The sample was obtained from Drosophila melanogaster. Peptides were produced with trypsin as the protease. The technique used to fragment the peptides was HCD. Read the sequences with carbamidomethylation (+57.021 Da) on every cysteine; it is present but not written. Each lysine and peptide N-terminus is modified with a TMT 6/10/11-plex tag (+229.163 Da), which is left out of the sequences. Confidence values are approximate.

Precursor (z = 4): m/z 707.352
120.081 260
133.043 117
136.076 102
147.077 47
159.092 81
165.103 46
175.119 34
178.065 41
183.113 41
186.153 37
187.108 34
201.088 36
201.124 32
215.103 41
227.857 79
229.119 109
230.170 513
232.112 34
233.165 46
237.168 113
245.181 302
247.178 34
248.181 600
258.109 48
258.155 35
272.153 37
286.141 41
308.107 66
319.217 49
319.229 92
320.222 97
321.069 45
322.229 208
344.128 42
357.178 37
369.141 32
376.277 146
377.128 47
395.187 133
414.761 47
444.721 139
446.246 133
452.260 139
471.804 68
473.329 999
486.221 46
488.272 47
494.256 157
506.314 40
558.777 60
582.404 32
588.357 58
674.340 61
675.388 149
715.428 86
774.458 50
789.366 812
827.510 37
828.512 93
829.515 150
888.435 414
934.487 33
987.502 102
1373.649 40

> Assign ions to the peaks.
376.277 → y1
473.329 → y2
237.168 → y2 2+
588.357 → y3
675.388 → y4
774.458 → y5
934.487 → y6
446.246 → b2
674.340 → b4
789.366 → b5
888.435 → b6
987.502 → b7
1373.649 → b11
187.108 → internal VS
201.088 → internal EA
201.124 → internal VE-CO
215.103 → internal DV
229.119 → internal VE
258.109 → internal AAD
286.141 → internal ADV
308.107 → internal FC
321.069 → internal CC
344.128 → internal PMD
357.178 → internal AADV
120.081 → immonium F
133.043 → immonium C(cam)
230.170 → cleaved tag

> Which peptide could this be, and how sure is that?
DTPMDVVEAADVIFCCVSDPK - 99%

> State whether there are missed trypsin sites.
None.

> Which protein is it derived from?
Cytokine-like nuclear factor N-PAC (Ndf, Q8T079), residues 363 to 383.